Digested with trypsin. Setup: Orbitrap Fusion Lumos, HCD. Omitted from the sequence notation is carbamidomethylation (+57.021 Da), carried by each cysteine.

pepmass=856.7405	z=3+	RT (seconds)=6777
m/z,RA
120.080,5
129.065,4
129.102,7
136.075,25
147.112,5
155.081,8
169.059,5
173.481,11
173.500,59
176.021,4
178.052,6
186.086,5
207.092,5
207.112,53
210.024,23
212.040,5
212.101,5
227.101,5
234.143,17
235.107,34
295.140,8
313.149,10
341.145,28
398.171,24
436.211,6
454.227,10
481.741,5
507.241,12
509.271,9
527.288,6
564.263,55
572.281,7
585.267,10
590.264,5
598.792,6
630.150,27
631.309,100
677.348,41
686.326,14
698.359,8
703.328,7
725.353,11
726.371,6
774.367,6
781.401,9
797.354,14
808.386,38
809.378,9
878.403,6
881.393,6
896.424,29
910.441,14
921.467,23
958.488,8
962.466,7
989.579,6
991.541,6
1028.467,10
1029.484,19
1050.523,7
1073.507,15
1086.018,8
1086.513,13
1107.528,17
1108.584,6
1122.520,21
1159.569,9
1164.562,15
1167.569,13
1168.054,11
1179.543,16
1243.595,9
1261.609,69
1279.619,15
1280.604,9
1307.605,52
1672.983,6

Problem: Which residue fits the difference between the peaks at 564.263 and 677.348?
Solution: Between the peaks lies a gap of 113.085, matching leucine or isoleucine (L/I), for which the residue mass is 113.084.

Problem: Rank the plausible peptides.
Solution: SFYLNRDPEGQPGGELMLGGTDSK, probability 99%

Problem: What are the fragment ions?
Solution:
m/z 147.11: y1
m/z 234.14: y2
m/z 507.24: y5
m/z 564.26: y6
m/z 677.35: y7
m/z 808.39: y8
m/z 921.47: y9
m/z 1050.52: y10
m/z 1107.53: y11
m/z 1164.56: y12
m/z 1261.61: y13
m/z 631.31: y13++
m/z 1029.48: y20++
m/z 1086.02: y21++
m/z 1167.57: y22++
m/z 235.11: b2
m/z 398.17: b3
m/z 781.40: b6
m/z 896.42: b7
m/z 1122.52: b9
m/z 1179.54: b10
m/z 590.26: b10++
m/z 1307.61: b11
m/z 1168.05: b22++
m/z 129.10: y1-H2O
m/z 1243.60: y13-H2O
m/z 686.33: y14-H2O++
m/z 878.40: b7-H2O
m/z 207.11: a2
m/z 155.08: int(PG)
m/z 186.09: int(GQ)
m/z 212.10: int(PGG)
m/z 227.10: int(PE)
m/z 341.15: int(PGGE)
m/z 454.23: int(PGGEL)
m/z 585.27: int(PGGELM)
m/z 120.08: imm F
m/z 136.08: imm Y
m/z 1086.51: y21++ iso1

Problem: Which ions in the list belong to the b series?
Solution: b2, b3, b6, b7, b9, b10, b11 and b22.

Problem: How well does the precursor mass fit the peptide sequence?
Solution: Compared with the calculated m/z (856.7393), the error amounts to +1.3 ppm.

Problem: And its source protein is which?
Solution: Cathepsin D (Ctsd, P18242), residues 228 to 251 (shared; other genes: 1).